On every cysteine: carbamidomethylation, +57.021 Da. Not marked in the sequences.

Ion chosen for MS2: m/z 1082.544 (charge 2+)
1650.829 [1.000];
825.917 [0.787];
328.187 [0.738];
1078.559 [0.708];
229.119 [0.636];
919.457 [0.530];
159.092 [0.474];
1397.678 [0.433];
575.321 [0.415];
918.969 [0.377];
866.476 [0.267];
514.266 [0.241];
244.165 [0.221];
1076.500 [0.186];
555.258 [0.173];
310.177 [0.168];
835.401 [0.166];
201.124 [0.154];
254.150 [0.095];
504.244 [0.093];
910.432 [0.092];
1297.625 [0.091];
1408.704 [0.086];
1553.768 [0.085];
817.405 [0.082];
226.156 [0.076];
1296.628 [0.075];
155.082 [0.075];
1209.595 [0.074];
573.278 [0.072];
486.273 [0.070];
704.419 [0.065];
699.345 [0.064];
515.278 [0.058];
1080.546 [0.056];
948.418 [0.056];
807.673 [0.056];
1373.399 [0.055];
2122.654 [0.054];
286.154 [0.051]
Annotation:
m/z 1650.829: y15
m/z 825.917: y15(2+)
m/z 328.187: b3
m/z 1078.559: y9
m/z 229.119: b2
m/z 159.092: immonium W
m/z 1397.678: y12
m/z 575.321: y5
m/z 866.476: y7
m/z 514.266: b4
m/z 244.165: y2
m/z 310.177: b3-18
m/z 835.401: b15-17(2+)
m/z 201.124: a2
m/z 254.150: int. PGV
m/z 504.244: int. PDYK
m/z 910.432: y16-17(2+)
m/z 1297.625: y11+i
m/z 1553.768: y14
m/z 817.405: y15-17(2+)
m/z 226.156: y2-18
m/z 1296.628: y11
m/z 155.082: int. PG
m/z 1209.595: y10
m/z 486.273: a4
m/z 699.345: y12(2+)
m/z 286.154: int. VW
Best hit: EVVWPGVTSMPDYKPSFPK (confidence 99%)
Monoisotopic mass: 2163.0711 Da; Matched intensity: 80%

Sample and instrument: The analysed material came from Homo sapiens. Tandem mass spectra were obtained by HCD.